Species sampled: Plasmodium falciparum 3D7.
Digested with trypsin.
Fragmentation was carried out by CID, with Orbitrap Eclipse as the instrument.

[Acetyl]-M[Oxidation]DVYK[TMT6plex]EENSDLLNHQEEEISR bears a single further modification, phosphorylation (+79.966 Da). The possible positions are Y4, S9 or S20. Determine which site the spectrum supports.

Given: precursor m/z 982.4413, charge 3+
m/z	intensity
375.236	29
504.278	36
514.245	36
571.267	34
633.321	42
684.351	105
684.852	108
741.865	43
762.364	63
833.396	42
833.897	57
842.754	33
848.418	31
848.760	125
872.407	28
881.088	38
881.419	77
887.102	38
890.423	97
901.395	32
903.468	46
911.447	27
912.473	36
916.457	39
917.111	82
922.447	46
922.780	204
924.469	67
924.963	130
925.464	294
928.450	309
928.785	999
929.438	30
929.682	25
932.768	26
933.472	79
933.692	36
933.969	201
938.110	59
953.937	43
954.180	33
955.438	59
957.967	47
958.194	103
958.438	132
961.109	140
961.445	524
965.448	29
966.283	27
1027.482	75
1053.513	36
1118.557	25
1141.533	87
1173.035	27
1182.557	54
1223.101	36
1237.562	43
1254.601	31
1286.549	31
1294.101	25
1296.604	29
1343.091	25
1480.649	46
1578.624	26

S9 bears the modification, and the peptide is [Acetyl]-M[Oxidation]DVYK[TMT6plex]EENS[Phospho]DLLNHQEEEISR. The ions b5 at 924.469, b6 at 1053.513 and b7 at 1182.557 fit S9 and not Y4. S9 accounts for y11 2+ at 684.351, y7 at 890.423 and y9 at 1141.533, which S20 cannot do.

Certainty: very strong, 99%
Annotated peaks:
* 375.236 = y3
* 504.278 = y4
* 633.321 = y5
* 762.364 = y6
* 890.423 = y7
* 1027.482 = y8
* 514.245 = y8 2+
* 1141.533 = y9
* 571.267 = y9 2+
* 1254.601 = y10
* 684.351 = y11 2+
* 741.865 = y12 2+
* 881.088 = y19 3+
* 924.469 = b5
* 1053.513 = b6
* 1182.557 = b7
* 1296.604 = b8
* 1578.624 = b10
* 872.407 = y7-H2O
* 833.396 = y14-H3PO4 2+
* 1118.557 = b7-CH4SO
* 1480.649 = b10-H3PO4
* 961.109 = precursor-CH4SO 3+
* 684.852 = y11 2+ M+1
* 833.897 = y14-H3PO4 2+ M+1
* 881.419 = y19 3+ M+1